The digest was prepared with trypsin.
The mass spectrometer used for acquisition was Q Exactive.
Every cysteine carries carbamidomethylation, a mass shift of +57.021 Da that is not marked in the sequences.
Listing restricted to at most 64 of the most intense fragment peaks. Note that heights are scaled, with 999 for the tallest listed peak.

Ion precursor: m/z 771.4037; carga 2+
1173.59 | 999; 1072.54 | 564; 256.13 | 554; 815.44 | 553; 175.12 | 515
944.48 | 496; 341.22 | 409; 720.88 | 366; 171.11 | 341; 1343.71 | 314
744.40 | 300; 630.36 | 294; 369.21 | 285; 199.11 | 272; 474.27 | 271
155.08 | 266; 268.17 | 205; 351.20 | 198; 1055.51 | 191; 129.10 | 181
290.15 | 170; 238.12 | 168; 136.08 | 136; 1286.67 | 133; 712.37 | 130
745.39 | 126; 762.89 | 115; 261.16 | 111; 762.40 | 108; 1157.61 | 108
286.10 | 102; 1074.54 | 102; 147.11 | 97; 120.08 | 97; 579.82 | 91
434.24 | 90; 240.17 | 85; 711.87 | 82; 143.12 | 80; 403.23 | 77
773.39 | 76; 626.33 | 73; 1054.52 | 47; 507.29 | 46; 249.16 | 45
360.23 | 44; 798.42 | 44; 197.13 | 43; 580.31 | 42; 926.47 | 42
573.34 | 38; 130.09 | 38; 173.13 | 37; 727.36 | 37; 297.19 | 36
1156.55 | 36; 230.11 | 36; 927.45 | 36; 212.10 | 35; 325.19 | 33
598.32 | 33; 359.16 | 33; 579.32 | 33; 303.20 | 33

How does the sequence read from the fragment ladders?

The uncharged mass of the precursor at m/z 771.4037 (2+) is 1540.793 Da.

Take water plus a proton (19.018) as the start and read the y series from the C-terminus:
y1 175.12: +156.10 = R
y2 290.15: +115.03 = D
y3 403.23: +113.08 = L/I
y4 474.27: +71.04 = A
y5 573.34: +99.07 = V
y6 630.36: +57.02 = G
y7 744.40: +114.04 = N
y8 815.44: +71.04 = A
y9 944.48: +129.04 = E
y10 1072.54: +128.06 = Q
y11 1173.59: +101.05 = T
y12 1286.67: +113.08 = L/I
y13 1343.71: +57.04 = G
From the last y ion to the whole peptide (MH+): 198.09 = a gap consistent with P + T

b series, reading in from the N-terminus, initial value a proton (1.007):
b2 199.11: +198.10 = a gap consistent with P + T
b3 256.13: +57.02 = G
b4 369.21: +113.08 = L/I
b6 598.32: +229.11 = a gap consistent with Q + T
b7 727.36: +129.04 = E

Together the steps give [198.10]GLTQEANGVALDR, with each open stretch written as its mass. Each L may be isoleucine.

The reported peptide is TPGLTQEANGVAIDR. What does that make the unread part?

Gap 198.10 -> TP (198.100)
Its calculated mass is 1540.785 Da, and the precursor gives 1540.793.

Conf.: very strong, 99%
Fragment ions: int PG = 155.08; a2+ = 171.11; y1+ = 175.12; b2+ = 199.11; int TQ-H2O = 212.10; int TQ = 230.11; b3-H2O+ = 238.12; b3+ = 256.13; int PGL = 268.17; y2+ = 290.15; a4+ = 341.22; b4-H2O+ = 351.20; int TQE = 359.16; b4+ = 369.21; y3+ = 403.23; y4+ = 474.27; y5+ = 573.34; b6-H2O+ = 580.31; b6+ = 598.32; y6+ = 630.36; y14-H2O++ = 711.87; y14-NH3++ = 712.37; y14++ = 720.88; b7+ = 727.36; y7+ = 744.40; precursor-H2O++ = 762.40; precursor-NH3++ = 762.89; y8-NH3+ = 798.42; y8+ = 815.44; y9-H2O+ = 926.47; y9-NH3+ = 927.45; y9+ = 944.48; y10-H2O+ = 1054.52; y10-NH3+ = 1055.51; y10+ = 1072.54; y11-NH3+ = 1156.55; y11+ = 1173.59; y12+ = 1286.67; y13+ = 1343.71